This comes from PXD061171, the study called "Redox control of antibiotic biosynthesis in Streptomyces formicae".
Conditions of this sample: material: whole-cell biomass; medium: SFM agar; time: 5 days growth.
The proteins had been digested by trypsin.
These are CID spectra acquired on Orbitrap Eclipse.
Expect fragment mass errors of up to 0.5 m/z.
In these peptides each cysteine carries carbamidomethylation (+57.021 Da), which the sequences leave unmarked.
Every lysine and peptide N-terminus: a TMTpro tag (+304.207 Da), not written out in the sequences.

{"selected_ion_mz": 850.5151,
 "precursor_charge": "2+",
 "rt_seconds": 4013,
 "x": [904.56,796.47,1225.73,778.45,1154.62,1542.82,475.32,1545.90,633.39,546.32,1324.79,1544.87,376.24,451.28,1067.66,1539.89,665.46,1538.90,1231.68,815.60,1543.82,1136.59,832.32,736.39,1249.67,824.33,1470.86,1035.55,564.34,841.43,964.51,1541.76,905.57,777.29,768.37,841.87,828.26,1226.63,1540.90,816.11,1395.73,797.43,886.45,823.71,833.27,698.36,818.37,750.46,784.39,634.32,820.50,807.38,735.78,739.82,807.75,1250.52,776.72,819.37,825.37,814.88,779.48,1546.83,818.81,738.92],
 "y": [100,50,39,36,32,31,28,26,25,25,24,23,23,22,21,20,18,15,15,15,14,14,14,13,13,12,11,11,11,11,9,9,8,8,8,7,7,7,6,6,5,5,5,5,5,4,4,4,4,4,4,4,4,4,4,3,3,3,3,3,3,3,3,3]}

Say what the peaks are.
376.24 = b1; 451.28 = y1; 475.32 = b2; 546.32 = b3; 564.34 = y2; 633.39 = b4; 634.32 = b4 M+1; 665.46 = y3; 736.39 = y4; 768.37 = a5; 778.45 = b5-H2O; 779.48 = b5-H2O M+1; 796.47 = b5; 797.43 = b5 M+1; 807.38 = y5; 841.43 = p-H2O^2; 904.56 = y6; 905.57 = y6 M+1; 964.51 = b7; 1035.55 = b8; 1067.66 = y7; 1136.59 = b9; 1154.62 = y8; 1225.73 = y9; 1226.63 = y9 M+1; 1231.68 = b10-H2O; 1249.67 = b10; 1250.52 = b10 M+1; 1324.79 = y10

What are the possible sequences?
AVASYPAATLK
Probability: 99%
Other possibilities: none